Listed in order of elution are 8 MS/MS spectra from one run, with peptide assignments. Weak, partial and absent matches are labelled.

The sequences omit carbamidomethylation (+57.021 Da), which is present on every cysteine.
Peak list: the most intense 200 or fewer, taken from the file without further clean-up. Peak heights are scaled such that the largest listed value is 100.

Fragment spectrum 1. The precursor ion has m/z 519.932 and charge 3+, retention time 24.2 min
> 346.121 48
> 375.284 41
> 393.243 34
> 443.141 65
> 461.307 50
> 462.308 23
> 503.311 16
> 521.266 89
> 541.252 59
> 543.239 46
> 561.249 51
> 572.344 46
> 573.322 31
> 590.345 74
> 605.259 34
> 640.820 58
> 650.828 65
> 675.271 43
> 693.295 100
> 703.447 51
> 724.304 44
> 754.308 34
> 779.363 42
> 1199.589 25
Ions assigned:
mz,ion
461.307,y4
462.308,y4 isotope
572.344,y5-H2O
573.322,y5-NH3
590.345,y5
605.259,b5
640.820,y11-H2O^2+
675.271,b6-NH3
703.447,y6
Match: MKTDESYLESVKK
Certainty: 90%

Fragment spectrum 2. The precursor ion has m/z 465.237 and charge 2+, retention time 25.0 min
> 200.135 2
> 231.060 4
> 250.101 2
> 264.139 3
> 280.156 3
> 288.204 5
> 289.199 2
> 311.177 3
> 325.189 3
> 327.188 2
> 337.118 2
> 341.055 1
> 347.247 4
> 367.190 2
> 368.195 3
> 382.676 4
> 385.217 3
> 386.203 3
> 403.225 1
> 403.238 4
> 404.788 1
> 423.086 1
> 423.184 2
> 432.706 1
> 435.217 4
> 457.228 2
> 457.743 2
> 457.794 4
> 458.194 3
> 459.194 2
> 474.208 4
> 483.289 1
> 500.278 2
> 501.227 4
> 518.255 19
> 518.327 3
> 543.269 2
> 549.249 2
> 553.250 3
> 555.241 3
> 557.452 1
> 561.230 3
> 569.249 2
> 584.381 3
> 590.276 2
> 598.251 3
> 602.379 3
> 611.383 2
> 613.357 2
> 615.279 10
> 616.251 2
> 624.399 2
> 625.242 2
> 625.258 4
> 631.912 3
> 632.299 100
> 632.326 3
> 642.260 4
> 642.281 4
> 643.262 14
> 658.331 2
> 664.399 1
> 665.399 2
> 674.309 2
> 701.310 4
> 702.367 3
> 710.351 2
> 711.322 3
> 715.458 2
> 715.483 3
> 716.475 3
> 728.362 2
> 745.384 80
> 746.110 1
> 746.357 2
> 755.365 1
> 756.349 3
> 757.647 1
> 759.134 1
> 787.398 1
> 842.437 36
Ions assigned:
mz,ion
231.060,int DD
288.204,y2
325.189,int PLN
385.217,y3-H2O
386.203,y3-NH3
403.225,y3
501.227,y4-NH3
518.255,y4
555.241,int PLNDD
615.279,y5-NH3
625.242,b6-NH3
632.299,y5
642.281,b6
728.362,y6-NH3
745.384,y6
755.365,b7
842.437,y7
Match: SPLNDDLR
Certainty: 99%

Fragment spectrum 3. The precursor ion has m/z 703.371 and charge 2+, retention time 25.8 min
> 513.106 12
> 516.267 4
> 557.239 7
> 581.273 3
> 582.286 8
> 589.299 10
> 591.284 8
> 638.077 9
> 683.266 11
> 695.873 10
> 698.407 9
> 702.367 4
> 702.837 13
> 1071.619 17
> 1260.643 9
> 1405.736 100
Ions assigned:
mz,ion
589.299,y5
591.284,b5
1071.619,y9
1405.736,parent
Match: NGYKQLLQEGQK
Certainty: 90%

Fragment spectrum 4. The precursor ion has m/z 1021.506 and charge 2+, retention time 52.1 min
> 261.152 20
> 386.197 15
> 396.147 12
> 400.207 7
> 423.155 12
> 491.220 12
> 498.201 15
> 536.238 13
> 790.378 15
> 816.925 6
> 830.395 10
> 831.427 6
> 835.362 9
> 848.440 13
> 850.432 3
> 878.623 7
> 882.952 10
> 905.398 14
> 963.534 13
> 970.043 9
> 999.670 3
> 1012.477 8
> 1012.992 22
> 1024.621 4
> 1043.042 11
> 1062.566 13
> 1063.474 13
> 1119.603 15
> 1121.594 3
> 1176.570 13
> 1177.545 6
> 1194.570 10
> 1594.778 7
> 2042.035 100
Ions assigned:
mz,ion
261.152,y2
536.238,b5
816.925,y17-H2O^2+
831.427,y8-NH3
835.362,b8-NH3
848.440,y8
905.398,b9-H2O
1012.477,parent-H2O^2+
1012.992,parent-NH3^2+
1062.566,y10
1063.474,b11-H2O
1119.603,y11
1176.570,b12-H2O
1177.545,b12-NH3
1194.570,b12
Match: DYLGSNTTAGTITTNSIANK
Certainty: 65%
Competing matches: DYLGSNTTAGTITTNSLANK (prob. 25%)

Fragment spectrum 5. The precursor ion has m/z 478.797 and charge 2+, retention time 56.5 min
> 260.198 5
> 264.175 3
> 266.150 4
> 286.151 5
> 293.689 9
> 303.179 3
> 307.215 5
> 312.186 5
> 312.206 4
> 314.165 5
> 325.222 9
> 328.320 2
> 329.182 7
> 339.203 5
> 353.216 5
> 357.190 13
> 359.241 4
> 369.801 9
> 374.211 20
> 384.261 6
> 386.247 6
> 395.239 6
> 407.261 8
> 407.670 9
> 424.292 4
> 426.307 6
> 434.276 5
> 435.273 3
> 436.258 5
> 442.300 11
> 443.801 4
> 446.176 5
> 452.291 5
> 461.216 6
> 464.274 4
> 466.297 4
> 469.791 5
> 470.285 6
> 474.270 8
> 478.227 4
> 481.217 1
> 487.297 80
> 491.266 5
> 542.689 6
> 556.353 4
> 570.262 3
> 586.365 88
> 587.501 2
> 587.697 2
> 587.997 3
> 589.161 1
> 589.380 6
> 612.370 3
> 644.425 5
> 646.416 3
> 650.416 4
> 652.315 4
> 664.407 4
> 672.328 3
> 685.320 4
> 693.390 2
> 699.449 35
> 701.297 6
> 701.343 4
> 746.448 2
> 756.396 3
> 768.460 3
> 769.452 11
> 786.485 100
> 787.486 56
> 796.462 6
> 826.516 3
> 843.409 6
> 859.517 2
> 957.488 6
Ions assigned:
mz,ion
286.151,y3-NH3
293.689,y6^2+
303.179,y3
353.216,b4-H2O
357.190,y4-NH3
374.211,y4
452.291,b5-H2O
469.791,parent-H2O^2+
470.285,parent-NH3^2+
487.297,y5
586.365,y6
699.449,y7
768.460,y8-H2O
769.452,y8-NH3
786.485,y8
787.486,y8 isotope
Match: GISIVLAGAR
Certainty: 99%

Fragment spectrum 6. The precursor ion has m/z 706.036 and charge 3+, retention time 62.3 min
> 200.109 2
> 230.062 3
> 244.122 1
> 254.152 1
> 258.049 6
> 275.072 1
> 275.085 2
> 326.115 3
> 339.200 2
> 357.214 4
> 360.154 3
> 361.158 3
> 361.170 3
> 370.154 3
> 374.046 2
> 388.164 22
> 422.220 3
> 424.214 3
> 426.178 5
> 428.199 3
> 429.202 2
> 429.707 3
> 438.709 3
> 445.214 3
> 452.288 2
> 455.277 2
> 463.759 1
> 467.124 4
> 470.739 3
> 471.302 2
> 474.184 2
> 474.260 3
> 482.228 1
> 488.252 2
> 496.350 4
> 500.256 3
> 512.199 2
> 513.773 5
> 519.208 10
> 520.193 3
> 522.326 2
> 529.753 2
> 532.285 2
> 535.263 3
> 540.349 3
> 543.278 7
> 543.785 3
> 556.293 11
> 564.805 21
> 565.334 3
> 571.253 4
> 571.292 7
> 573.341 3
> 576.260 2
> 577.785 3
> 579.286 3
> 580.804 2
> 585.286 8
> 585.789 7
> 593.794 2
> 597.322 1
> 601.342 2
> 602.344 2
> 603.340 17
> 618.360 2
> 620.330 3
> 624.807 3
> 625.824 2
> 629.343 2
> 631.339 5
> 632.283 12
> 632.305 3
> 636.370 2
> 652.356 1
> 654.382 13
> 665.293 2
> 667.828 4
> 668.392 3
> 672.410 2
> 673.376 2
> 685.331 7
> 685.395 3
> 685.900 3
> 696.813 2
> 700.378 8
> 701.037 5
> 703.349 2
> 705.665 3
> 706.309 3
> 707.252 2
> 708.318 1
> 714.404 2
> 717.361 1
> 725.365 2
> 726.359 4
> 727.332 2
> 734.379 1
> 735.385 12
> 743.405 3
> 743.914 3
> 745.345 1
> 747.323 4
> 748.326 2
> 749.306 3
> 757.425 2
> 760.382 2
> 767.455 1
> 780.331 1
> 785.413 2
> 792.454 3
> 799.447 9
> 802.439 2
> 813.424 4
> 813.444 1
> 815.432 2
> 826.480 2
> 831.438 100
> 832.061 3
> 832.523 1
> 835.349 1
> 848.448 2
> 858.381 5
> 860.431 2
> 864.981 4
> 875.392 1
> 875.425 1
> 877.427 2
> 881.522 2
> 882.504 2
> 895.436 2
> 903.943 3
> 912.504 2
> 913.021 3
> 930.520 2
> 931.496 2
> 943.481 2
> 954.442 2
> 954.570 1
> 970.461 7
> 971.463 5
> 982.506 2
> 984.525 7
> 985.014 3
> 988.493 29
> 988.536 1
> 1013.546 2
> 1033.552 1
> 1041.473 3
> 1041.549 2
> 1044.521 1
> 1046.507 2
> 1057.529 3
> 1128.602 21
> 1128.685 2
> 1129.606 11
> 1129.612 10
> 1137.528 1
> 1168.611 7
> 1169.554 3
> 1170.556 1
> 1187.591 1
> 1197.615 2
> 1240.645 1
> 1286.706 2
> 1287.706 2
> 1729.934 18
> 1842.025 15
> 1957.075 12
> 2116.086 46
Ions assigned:
mz,ion
258.049,b2-NH3
275.085,b2
357.214,int LDK
370.154,b3-H2O
388.164,b3
428.199,int PMAQ
488.252,int MLDK
519.208,b4
543.278,b9^2+
556.293,y10-NH3^2+
564.805,y10^2+
585.286,b10-NH3^2+
585.789,b10-NH3^2+ isotope
593.794,b10^2+
603.340,y5
632.283,b5
685.331,int PMAQEK
685.395,y12^2+
685.900,y12^2+ isotope
717.361,y6-NH3
734.379,y6
747.323,b6
748.326,b6 isotope
799.447,y14^2+
813.424,y7-H2O
831.438,y7
858.381,b7-NH3
864.981,y15^2+
875.425,b7
912.504,y8-H2O
930.520,y8
988.493,b8
1013.546,y9-H2O
1128.602,y10
1129.606,y10 isotope
1129.612,y10 isotope
1169.554,b10-NH3
1170.556,b10-NH3 isotope
1842.025,y16
2116.086,parent
Match: CNLMLDKIPTVPMAQEKK
Certainty: 99%

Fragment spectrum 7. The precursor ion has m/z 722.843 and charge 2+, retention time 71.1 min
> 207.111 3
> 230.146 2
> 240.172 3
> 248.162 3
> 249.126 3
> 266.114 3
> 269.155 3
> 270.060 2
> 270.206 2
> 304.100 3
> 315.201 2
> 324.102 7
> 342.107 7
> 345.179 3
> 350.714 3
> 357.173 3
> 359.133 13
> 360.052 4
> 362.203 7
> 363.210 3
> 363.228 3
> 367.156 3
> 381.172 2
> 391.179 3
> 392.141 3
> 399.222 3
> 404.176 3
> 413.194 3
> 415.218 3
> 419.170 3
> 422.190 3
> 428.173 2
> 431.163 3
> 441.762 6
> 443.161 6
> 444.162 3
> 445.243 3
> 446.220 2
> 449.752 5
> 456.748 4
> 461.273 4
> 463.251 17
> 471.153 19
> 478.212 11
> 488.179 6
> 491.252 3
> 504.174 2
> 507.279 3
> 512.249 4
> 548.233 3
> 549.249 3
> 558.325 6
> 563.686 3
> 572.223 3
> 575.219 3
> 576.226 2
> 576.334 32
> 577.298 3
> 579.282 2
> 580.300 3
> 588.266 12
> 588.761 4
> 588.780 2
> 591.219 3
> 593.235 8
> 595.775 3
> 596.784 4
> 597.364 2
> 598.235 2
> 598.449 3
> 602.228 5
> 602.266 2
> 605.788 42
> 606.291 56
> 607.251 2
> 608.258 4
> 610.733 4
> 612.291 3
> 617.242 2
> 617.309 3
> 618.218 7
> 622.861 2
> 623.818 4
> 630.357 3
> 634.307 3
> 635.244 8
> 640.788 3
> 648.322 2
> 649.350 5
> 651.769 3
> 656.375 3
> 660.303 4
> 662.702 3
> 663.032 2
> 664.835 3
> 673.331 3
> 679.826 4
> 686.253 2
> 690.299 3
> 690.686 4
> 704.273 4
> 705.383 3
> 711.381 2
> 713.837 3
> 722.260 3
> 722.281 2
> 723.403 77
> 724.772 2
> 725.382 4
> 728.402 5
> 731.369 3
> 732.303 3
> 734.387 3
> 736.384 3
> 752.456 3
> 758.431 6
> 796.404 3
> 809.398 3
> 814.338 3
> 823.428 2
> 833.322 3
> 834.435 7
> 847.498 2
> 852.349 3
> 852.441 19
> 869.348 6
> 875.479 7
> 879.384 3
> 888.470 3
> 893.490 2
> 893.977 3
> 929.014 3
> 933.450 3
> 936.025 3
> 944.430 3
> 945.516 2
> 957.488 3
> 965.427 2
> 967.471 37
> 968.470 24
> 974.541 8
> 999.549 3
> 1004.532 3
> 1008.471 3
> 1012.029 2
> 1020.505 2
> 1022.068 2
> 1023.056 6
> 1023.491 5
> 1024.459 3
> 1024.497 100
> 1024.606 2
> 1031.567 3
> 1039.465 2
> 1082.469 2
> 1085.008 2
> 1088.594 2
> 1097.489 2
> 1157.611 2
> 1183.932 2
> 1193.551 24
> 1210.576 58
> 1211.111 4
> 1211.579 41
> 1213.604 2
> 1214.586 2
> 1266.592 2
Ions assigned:
mz,ion
207.111,a2
230.146,y2-H2O
248.162,y2
345.179,y3-NH3
359.133,int WGD
362.203,y3
391.179,int FWG
445.243,y4-H2O
446.220,y4-NH3
463.251,y4
478.212,b4
488.179,int WGDE
491.252,int EFIT
558.325,y5-H2O
575.219,b5-H2O
576.334,y5
593.235,b5
596.784,y10-H2O^2+
605.788,y10^2+
606.291,y10^2+ isotope
704.273,b6-H2O
705.383,y6-H2O
713.837,parent-H2O^2+
834.435,y7-H2O
852.441,y7
869.348,b7
967.471,y8
968.470,y8 isotope
1024.497,y9
1193.551,y10-NH3
1210.576,y10
1211.579,y10 isotope
Match: SFWGDEFITNTK
Certainty: 99%

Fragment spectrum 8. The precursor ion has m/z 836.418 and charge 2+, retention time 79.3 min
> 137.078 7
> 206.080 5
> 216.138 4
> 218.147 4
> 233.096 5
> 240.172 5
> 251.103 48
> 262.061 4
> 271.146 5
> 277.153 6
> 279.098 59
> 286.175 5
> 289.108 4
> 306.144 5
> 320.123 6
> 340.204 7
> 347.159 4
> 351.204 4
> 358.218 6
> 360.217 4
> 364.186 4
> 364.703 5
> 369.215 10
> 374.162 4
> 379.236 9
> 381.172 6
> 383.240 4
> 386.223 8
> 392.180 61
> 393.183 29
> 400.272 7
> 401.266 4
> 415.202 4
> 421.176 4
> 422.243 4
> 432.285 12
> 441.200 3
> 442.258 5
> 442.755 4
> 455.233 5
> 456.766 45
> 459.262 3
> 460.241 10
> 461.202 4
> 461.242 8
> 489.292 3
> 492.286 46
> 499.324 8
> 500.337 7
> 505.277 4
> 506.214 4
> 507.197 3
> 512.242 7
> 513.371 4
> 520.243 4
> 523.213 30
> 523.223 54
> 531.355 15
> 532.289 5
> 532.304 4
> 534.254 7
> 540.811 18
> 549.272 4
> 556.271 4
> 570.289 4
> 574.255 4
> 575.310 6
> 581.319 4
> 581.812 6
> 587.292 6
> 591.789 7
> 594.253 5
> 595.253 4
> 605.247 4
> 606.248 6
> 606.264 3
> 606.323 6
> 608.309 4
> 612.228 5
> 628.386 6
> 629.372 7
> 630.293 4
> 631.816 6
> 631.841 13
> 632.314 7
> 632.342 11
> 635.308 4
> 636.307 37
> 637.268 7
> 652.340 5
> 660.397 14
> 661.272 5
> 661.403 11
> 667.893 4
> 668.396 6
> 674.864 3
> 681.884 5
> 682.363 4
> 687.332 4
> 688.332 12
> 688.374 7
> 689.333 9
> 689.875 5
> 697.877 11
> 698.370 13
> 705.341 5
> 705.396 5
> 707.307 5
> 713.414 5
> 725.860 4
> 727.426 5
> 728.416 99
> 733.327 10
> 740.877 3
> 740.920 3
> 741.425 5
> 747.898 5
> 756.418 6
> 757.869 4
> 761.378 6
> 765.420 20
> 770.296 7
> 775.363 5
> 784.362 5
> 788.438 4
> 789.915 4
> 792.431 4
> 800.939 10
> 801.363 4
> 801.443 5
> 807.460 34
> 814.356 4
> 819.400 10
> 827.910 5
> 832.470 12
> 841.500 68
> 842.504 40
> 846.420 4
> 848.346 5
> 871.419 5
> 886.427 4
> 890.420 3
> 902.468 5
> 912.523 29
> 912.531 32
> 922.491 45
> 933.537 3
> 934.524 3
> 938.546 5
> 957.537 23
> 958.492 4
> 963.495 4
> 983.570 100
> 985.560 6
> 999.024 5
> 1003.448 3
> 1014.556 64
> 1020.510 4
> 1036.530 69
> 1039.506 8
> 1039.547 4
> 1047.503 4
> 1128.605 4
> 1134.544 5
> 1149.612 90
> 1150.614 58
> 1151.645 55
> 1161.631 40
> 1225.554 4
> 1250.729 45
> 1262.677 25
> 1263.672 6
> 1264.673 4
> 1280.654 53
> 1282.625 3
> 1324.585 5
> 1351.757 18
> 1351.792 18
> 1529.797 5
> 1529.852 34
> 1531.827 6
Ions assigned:
mz,ion
218.147,y2
251.103,a2
279.098,b2
286.175,int TLA
358.218,int LML
364.186,a3
392.180,b3
393.183,b3 isotope
432.285,y4
523.223,b4
531.355,y5
575.310,y10^2+
608.309,a5
631.816,y11-H2O^2+
632.314,y11-NH3^2+
636.307,b5
660.397,y6
661.403,y6 isotope
688.374,y12-H2O^2+
733.327,b6-NH3
807.460,y7
827.910,parent-NH3^2+
848.346,b7-NH3
922.491,y8
1036.530,y9
1149.612,y10
1150.614,y10 isotope
1280.654,y11
1324.585,b11-NH3
Match: DYLMLNDFEVTLAK
Certainty: 99%

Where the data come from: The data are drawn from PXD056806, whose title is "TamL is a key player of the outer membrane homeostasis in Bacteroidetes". Organism(s): Flavobacterium johnsoniae. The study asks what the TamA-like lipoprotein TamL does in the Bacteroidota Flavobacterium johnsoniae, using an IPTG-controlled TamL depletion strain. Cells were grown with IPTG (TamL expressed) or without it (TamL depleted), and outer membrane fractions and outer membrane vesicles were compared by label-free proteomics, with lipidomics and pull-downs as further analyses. The sample: medium: CYE medium. The digesting enzyme was trypsin. Instrument = timsTOF Pro.